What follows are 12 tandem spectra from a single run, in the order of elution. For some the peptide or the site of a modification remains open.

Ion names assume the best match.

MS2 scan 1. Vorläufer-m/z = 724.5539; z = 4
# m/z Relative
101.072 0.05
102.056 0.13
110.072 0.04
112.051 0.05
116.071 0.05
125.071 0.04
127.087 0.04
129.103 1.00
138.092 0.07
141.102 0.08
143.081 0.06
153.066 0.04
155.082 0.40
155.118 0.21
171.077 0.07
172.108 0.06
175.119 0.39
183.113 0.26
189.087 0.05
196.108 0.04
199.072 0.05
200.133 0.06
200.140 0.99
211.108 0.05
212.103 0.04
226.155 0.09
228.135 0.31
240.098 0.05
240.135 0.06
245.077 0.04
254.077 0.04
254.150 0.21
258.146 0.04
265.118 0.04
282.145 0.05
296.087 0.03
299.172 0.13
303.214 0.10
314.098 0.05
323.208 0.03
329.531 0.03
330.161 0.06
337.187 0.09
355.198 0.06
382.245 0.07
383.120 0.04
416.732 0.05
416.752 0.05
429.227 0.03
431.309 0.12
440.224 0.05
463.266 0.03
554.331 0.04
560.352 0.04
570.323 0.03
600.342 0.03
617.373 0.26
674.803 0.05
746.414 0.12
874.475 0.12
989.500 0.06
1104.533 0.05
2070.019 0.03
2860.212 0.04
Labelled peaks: 175.12 y(1), 303.21 y(2), 431.31 y(3), 560.35 y(4), 617.37 y(5), 746.41 y(6), 874.48 y(7), 989.50 y(8), 1104.53 y(9), 674.80 y(11)^2, 228.14 b(2), 299.17 b(3), 600.34 y(5)-NH3, 429.23 y(7)-NH3^2, 211.11 b(2)-NH3, 282.15 b(3)-NH3, 254.15 b(5)-NH3^2, 200.14 a(2), 127.09 internal PG-CO, 155.08 internal PG, 226.16 internal KP, 240.14 internal EK-H2O, 245.08 internal ED, 258.15 internal EK, 355.20 internal PGVT, 382.25 internal KPGV, 101.07 imm Q, 102.06 imm E
Proposed peptides: {"NLAKPGVTS[+79.9663]TS[+79.9663]DSEDEDDQEGEKKR": 0.15, "NLAKPGVT[+79.9663]STS[+79.9663]DSEDEDDQEGEKKR": 0.15, "NLAKPGVTS[+79.9663]TSDS[+79.9663]EDEDDQEGEKKR": 0.10, "NLAKPGVT[+79.9663]STSDS[+79.9663]EDEDDQEGEKKR": 0.10}
The site of the modification is ambiguous.

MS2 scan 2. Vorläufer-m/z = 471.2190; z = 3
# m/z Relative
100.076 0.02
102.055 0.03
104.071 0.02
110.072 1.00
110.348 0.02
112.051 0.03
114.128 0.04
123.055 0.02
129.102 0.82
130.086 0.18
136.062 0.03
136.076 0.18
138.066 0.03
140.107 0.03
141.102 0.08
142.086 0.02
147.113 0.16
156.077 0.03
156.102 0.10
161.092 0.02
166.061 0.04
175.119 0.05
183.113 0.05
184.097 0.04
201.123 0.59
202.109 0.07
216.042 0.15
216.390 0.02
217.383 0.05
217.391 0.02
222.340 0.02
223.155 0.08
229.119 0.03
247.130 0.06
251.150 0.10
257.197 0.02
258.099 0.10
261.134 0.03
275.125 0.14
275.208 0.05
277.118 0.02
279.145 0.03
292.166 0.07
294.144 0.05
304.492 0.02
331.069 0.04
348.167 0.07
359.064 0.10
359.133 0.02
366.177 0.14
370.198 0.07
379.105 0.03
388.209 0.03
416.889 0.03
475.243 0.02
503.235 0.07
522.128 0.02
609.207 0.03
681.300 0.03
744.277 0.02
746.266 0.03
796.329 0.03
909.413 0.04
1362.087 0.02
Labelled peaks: 147.11 y(1), 275.21 y(2), 681.30 y(4), 796.33 y(5), 909.41 y(6), 229.12 b(2), 366.18 b(3), 503.24 b(4), 129.10 y(1)-H2O, 130.09 y(1)-NH3, 257.20 y(2)-H2O, 348.17 b(3)-H2O, 201.12 a(2), 475.24 a(4), 223.16 internal IH-CO, 247.13 internal HH-CO, 251.15 internal IH, 275.13 internal HH, 292.17 internal YK, 331.07 internal DY[+79.9663]-CO, 359.06 internal DY[+79.9663], 388.21 internal IHH, 522.13 internal DY[+79.9663]Y, 609.21 internal HIDY[+79.9663], 110.07 imm H, 136.08 imm Y, 216.04 imm Y(ph)
Proposed peptides: {"DIHHIDY[+79.9663]YKK": 0.75, "DIHHIDYY[+79.9663]KK": 0.20}
The site of the modification is ambiguous.

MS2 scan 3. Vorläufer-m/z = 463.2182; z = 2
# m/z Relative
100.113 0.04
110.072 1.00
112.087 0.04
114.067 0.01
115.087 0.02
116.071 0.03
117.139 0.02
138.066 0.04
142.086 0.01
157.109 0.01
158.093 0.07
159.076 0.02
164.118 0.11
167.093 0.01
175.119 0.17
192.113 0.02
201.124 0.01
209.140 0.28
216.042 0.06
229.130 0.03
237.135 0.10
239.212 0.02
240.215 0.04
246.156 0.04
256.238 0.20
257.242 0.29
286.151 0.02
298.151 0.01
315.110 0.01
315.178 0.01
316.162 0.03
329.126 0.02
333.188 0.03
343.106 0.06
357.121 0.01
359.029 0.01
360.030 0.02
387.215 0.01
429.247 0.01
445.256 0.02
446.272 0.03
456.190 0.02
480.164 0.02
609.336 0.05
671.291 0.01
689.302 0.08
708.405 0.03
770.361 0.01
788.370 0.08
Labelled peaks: 175.12 y(1), 246.16 y(2), 333.19 y(3), 446.27 y(4), 689.30 y(5), 788.37 y(6), 237.14 b(2), 480.16 b(3), 157.11 y(1)-H2O, 158.09 y(1)-NH3, 229.13 y(2)-NH3, 315.18 y(3)-H2O, 316.16 y(3)-NH3, 429.25 y(4)-NH3, 671.29 y(5)-H2O, 770.36 y(6)-H2O, 209.14 a(2), 159.08 internal SA, 201.12 internal LS, 315.11 internal VY[+79.9663]-CO, 329.13 internal Y[+79.9663]L-CO, 343.11 internal VY[+79.9663], 357.12 internal Y[+79.9663]L, 456.19 internal VY[+79.9663]L, 110.07 imm H, 112.09 imm R-NH3, 216.04 imm Y(ph)
Proposed peptides: {"HVY[+79.9663]LSAR": 0.99}
Formula: C38H61N12O13P

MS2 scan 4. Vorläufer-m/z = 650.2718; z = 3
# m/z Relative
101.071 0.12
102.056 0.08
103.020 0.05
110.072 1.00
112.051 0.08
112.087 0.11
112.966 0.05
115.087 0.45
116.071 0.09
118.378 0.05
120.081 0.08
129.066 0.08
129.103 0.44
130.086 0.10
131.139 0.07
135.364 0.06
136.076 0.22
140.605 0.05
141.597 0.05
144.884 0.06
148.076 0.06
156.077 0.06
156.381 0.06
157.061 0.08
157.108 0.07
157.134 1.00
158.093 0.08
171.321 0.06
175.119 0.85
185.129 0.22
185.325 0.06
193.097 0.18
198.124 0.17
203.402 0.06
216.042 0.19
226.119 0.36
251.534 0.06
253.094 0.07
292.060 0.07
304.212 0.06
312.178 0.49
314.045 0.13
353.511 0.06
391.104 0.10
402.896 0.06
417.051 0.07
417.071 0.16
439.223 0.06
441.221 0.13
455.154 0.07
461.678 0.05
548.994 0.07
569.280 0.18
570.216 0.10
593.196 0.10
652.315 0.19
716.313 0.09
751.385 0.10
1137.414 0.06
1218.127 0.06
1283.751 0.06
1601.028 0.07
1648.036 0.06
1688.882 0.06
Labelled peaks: 175.12 y(1), 312.18 y(2), 441.22 y(3), 569.28 y(4), 716.31 y(5), 185.13 b(2), 157.11 y(1)-H2O, 158.09 y(1)-NH3, 652.32 y(5)-CH4SO, 751.39 y(6)-CH4SO, 157.13 a(2), 198.12 internal PQ-CO, 226.12 internal PQ, 253.09 internal DH, 570.22 internal PQNDD, 101.07 imm Q, 102.06 imm E, 110.07 imm H, 112.09 imm R-NH3, 136.08 imm Y, 216.04 imm Y(ph)
Proposed peptides: {"ALPQNDDHY[+79.9663]VM[+15.9949]QEHR": 0.90}
Formula: C78H118N25O30PS

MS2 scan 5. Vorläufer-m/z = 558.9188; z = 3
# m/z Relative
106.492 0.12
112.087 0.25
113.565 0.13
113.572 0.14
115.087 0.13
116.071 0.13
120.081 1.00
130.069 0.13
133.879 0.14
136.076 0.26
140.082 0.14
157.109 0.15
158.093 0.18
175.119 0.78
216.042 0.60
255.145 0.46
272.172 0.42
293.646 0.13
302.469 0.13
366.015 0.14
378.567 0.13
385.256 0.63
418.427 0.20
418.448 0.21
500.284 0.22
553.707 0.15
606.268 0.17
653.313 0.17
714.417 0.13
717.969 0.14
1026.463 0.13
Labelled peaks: 175.12 y(1), 272.17 y(2), 385.26 y(3), 500.28 y(4), 157.11 b(2)^2, 158.09 y(1)-NH3, 255.15 y(2)-NH3, 653.31 b(5)-NH3, 112.09 imm R-NH3, 120.08 imm F, 136.08 imm Y, 216.04 imm Y(ph)
Proposed peptides: {"RRNENY[+79.9663]FDDIPR": 0.90}
Formula: C68H104N23O25P

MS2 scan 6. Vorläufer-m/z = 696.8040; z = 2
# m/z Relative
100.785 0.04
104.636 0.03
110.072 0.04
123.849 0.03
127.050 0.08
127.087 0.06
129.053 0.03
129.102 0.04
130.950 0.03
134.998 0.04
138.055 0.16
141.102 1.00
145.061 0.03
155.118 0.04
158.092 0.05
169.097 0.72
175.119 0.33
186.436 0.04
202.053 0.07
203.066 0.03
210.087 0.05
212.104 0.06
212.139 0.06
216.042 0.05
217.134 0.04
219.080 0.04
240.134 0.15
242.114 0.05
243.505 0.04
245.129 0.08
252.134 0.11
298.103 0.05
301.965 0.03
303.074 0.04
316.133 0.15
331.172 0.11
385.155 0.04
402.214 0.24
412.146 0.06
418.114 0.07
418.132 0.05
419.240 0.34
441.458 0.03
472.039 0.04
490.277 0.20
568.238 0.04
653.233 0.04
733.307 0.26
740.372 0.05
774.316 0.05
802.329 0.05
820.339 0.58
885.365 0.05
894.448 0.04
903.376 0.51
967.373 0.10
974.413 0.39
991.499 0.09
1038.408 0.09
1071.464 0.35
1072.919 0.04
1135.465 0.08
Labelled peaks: 175.12 y(1), 419.24 y(3), 490.28 y(4), 733.31 y(5), 820.34 y(6), 967.37 y(7), 1038.41 y(8), 1135.47 y(9), 568.24 y(9)^2, 145.06 b(2), 158.09 y(1)-NH3, 402.21 y(3)-NH3, 802.33 y(6)-H2O, 903.38 y(7)-CH4SO, 974.41 y(8)-CH4SO, 1071.46 y(9)-CH4SO, 127.05 b(2)-H2O, 240.13 b(3)-H2O, 316.13 internal PAM[+15.9949], 216.04 imm Y(ph)
Proposed peptides: {"GSIPAM[+15.9949]SY[+79.9663]APFR": 0.99}
Formula: C59H90N15O20PS

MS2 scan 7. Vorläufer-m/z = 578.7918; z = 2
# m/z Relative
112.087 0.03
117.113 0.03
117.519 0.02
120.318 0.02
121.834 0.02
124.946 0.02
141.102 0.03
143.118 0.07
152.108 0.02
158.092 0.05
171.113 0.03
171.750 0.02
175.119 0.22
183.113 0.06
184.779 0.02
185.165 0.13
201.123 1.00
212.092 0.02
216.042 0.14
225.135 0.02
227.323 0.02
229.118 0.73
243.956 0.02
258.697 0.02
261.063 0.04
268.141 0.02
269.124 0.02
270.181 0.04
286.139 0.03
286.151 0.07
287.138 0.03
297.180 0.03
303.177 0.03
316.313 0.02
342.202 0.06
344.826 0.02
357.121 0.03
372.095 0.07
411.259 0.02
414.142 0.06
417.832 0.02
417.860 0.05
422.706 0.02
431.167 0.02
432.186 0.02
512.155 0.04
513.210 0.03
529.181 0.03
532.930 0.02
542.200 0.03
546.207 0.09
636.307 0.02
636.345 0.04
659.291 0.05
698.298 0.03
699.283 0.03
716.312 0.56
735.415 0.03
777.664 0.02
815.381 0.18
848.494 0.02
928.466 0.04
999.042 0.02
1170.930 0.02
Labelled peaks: 175.12 y(1), 303.18 y(2), 546.21 y(3), 659.29 y(4), 716.31 y(5), 815.38 y(6), 928.47 y(7), 229.12 b(2), 342.20 b(3), 158.09 y(1)-NH3, 286.15 y(2)-NH3, 529.18 y(3)-NH3, 699.28 y(5)-NH3, 201.12 a(2), 143.12 internal GI-CO, 171.11 internal GI, 270.18 internal LVG, 357.12 internal IY[+79.9663], 372.10 internal Y[+79.9663]Q, 414.14 internal GIY[+79.9663], 513.21 internal VGIY[+79.9663], 542.20 internal GIY[+79.9663]Q, 112.09 imm R-NH3, 216.04 imm Y(ph)
Proposed peptides: {"DLLVGIY[+79.9663]QR": 0.99}
Formula: C49H82N13O17P

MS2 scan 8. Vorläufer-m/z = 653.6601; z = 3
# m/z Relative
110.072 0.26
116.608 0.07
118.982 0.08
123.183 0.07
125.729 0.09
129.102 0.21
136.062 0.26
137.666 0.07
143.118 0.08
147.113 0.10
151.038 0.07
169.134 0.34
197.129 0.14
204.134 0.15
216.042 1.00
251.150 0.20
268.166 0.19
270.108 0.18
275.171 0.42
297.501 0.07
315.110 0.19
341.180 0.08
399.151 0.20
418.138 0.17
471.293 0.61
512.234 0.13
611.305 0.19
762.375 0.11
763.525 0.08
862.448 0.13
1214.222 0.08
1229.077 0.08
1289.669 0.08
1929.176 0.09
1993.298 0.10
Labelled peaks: 147.11 y(1), 204.13 y(2), 275.17 y(3), 471.29 y(5), 251.15 b(2), 762.38 b(7), 129.10 y(1)-H2O, 268.17 internal GIP, 270.11 internal PGD, 399.15 internal PGDE, 512.23 internal PGDEL, 611.31 internal PGDELV, 110.07 imm H, 216.04 imm Y(ph)
Proposed peptides: {"LHPGDELVY[+79.9663]VDGIPVAGK": 0.90}
Formula: C86H136N21O29P

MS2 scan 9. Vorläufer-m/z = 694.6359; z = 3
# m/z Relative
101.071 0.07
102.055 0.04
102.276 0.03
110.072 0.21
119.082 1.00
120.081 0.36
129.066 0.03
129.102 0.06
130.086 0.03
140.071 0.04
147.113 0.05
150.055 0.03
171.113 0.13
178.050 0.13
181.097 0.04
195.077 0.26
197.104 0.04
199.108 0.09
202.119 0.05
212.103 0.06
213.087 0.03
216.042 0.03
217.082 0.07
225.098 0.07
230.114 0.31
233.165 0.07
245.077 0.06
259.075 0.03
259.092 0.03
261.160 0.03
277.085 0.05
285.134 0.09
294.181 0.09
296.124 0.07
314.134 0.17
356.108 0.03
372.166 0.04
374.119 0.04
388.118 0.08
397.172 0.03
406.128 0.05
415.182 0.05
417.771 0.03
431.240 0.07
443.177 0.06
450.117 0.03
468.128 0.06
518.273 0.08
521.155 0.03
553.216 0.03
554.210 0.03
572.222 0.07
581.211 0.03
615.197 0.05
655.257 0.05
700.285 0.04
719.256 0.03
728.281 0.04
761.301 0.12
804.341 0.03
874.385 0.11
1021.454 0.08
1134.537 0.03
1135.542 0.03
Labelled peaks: 147.11 y(1), 294.18 y(2), 431.24 y(3), 518.27 y(4), 761.30 y(5), 874.39 y(6), 1021.45 y(7), 1134.54 y(8), 230.11 b(2), 129.10 y(1)-H2O, 130.09 y(1)-NH3, 212.10 b(2)-H2O, 213.09 b(2)-NH3, 655.26 b(6)-NH3, 202.12 a(2), 296.12 internal PTD-H2O, 314.13 internal PTD, 356.11 internal DEE-H2O, 372.17 internal SHF, 374.12 internal DEE, 388.12 internal EEM[+15.9949]-H2O, 406.13 internal EEM[+15.9949], 443.18 internal PTDE, 450.12 internal Y[+79.9663]SH-H2O, 468.13 internal Y[+79.9663]SH, 521.16 internal DEEM[+15.9949], 572.22 internal PTDEE, 581.21 internal IY[+79.9663]SH, 615.20 internal Y[+79.9663]SHF, 719.26 internal PTDEEM[+15.9949], 101.07 imm Q, 102.06 imm E, 110.07 imm H, 120.08 imm F, 216.04 imm Y(ph), 1135.54 y(8) iso1
Proposed peptides: {"TQPTDEEM[+15.9949]LFIY[+79.9663]SHFK": 0.99}
Formula: C91H133N20O32PS

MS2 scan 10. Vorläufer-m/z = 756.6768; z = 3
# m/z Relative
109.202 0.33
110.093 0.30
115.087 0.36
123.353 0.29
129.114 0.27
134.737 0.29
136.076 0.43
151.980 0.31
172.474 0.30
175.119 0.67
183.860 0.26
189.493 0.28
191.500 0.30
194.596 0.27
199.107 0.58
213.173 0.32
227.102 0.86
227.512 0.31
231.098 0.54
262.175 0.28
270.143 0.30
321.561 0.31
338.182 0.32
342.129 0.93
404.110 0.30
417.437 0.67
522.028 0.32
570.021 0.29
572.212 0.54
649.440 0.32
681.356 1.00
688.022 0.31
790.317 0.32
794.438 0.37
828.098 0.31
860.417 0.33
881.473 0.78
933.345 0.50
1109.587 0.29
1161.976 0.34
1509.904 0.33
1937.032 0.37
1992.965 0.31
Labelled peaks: 175.12 y(1), 338.18 y(2), 681.36 y(5), 794.44 y(6), 881.47 y(7), 1109.59 y(9), 572.21 b(4), 933.35 b(7), 342.13 internal DPE, 129.11 imm R, 136.08 imm Y
Proposed peptides: {"KEY[+79.9663]AM[+15.9949]VDPEDISITELYR": 0.90}
Formula: C96H151N22O37PS

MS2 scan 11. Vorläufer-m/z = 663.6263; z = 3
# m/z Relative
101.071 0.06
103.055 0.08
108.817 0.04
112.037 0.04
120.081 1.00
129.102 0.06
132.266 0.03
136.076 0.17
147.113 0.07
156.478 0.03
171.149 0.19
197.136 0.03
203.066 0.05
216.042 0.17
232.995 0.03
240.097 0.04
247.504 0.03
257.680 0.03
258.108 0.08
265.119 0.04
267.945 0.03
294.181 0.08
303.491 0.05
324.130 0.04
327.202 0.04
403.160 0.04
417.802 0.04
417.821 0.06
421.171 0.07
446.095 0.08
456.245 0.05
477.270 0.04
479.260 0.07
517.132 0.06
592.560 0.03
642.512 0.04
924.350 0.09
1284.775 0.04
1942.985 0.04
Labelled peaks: 147.11 y(1), 294.18 y(2), 479.26 y(4), 924.35 y(7), 327.20 b(3), 456.25 b(4), 129.10 y(1)-H2O, 171.15 a(2), 203.07 internal SD, 240.10 internal QE-H2O, 258.11 internal QE, 403.16 internal QEY-H2O, 421.17 internal QEY, 446.10 internal SDY[+79.9663], 517.13 internal SDY[+79.9663]A, 101.07 imm Q, 120.08 imm F, 136.08 imm Y, 216.04 imm Y(ph)
Proposed peptides: {"VVQEYIDAFSDY[+79.9663]ANFK": 0.75, "VVQEYIDAFS[+79.9663]DYANFK": 0.15}
The site of the modification is ambiguous.

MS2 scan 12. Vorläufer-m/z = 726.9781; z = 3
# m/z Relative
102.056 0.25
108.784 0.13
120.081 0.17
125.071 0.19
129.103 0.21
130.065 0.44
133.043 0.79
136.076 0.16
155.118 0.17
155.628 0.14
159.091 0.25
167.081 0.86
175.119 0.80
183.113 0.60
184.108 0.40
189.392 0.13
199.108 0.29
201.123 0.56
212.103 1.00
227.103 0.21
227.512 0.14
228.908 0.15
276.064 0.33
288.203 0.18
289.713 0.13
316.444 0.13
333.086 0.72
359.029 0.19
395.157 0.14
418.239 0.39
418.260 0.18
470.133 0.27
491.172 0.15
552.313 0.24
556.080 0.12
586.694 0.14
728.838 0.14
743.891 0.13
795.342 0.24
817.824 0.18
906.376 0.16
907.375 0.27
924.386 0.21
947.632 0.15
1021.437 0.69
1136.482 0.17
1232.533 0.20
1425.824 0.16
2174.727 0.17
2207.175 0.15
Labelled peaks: 175.12 y(1), 288.20 y(2), 552.31 y(4), 795.34 y(5), 924.39 y(6), 1021.44 y(7), 1232.53 y(9), 906.38 y(6)-H2O, 102.06 a(1), 201.12 a(2), 333.09 internal C[+57.0215]DG, 470.13 internal PEY[+79.9663], 133.04 imm C(cam), 136.08 imm Y, 159.09 imm W
Proposed peptides: {"EVC[+57.0215]DGWSLPNPEY[+79.9663]YTLR": 0.90}
Formula: C94H136N23O33PS

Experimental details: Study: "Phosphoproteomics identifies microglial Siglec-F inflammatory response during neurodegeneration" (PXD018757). Taxonomy: Mus musculus. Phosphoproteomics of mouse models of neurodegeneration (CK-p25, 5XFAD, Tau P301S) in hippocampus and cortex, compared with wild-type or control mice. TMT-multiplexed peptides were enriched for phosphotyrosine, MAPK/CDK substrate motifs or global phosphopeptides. Conditions of this sample: method: TMT labelled, phosphopeptide enrichment, LC-MS/MS; extract: phosphotyrosine enrichment. Protease: trypsin. Fragmentation mode: HCD.